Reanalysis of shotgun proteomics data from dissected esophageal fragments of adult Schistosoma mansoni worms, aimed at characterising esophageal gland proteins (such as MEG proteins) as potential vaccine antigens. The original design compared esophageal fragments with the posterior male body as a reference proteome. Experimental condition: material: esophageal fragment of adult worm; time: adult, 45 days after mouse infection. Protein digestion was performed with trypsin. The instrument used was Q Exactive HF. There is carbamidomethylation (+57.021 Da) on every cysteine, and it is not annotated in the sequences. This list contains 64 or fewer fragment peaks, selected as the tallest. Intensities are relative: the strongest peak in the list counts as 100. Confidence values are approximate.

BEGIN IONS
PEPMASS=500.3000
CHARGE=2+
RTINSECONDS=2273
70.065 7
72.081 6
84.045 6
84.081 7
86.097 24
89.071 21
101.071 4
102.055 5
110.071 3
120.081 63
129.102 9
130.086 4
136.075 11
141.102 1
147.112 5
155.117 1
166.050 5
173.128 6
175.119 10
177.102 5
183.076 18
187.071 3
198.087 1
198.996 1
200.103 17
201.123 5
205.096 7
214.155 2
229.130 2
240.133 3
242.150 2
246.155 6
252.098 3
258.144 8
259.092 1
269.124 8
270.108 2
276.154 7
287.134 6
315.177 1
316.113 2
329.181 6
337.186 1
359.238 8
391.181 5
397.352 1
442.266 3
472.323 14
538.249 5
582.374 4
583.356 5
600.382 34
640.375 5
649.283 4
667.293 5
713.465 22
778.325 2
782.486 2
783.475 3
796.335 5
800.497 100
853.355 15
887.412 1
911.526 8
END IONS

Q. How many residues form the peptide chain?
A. A total of 9 residues.

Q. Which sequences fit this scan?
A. AQSIQIIAR
Chance of being right: 99%

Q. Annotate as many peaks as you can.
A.
800.50: y7
600.38: y5
86.10: L/I immonium
713.47: y6
183.08: b2-17
200.10: b2
472.32: y4
175.12: y1
359.24: y3
269.12: b3-18
911.53: y8-17
287.13: b3
329.18: internal-QSI
173.13: internal-SI-28
246.16: y2
84.05: Q-17 immonium
201.12: internal-SI
583.36: y5-17
101.07: Q immonium
442.27: internal-SIQI
783.48: y7-17
242.15: internal-IQ
229.13: y2-17
270.11: b3-17
214.16: internal-IQ-28
782.49: y7-18
Probably co-isolated: FGEEFDEK (2+), giving y1 147.11, b2 205.10, y2 276.15, y3 391.18, y4 538.25, y5 667.29, y6 796.34, y7 853.36